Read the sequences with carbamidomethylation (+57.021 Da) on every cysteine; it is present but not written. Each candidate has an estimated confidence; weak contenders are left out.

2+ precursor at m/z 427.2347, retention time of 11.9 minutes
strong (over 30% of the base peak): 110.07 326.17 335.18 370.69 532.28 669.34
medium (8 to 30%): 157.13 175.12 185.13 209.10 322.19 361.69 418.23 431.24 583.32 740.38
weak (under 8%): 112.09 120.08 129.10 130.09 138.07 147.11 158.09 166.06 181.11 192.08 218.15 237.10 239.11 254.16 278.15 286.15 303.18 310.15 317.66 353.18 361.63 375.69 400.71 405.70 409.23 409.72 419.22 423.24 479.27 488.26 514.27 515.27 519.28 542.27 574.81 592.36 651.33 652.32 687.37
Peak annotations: 175.12 (y1+), 303.18 (y2+), 431.24 (y3+), 532.28 (y4+), 669.34 (y5+), 335.18 (y5++), 740.38 (y6+), 370.69 (y6++), 185.13 (b2+), 322.19 (b3+), 423.24 (b4+), 158.09 (y1-NH3+), 286.15 (y2-NH3+), 514.27 (y4-H2O+), 651.33 (y5-H2O+), 652.32 (y5-NH3+), 326.17 (y5-H2O++), 361.69 (y6-H2O++), 157.13 (a2+), 418.23 (precursor-H2O++), 181.11 (AH-CO internal), 209.10 (AH internal), 239.11 (HT internal), 310.15 (AHT internal), 110.07 (imm(H)), 112.09 (imm(R-NH3))
Likeliest peptide: IAHTQQR
Assignment confidence: 99%
Formula: C35H60N14O11
Theoretical neutral mass: 852.4566 Da
Error: -2.1 ppm
Intensity explained: 88%
Cleavages seen: 6 of 6
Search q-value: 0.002
Organism: Mus musculus
Observed mass: 852.455 Da
Residues the ladder does not order: none

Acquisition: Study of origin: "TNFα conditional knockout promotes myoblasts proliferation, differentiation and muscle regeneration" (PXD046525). Derived from Mus musculus. The sample: material: primary myoblasts; genotype: floxed control (Tnf flox); time: 2 days differentiation; extract: nuclear protein fraction. The peptides come from proteins digested with trypsin. Spectra from Orbitrap Exploris 480, fragmentation method HCD.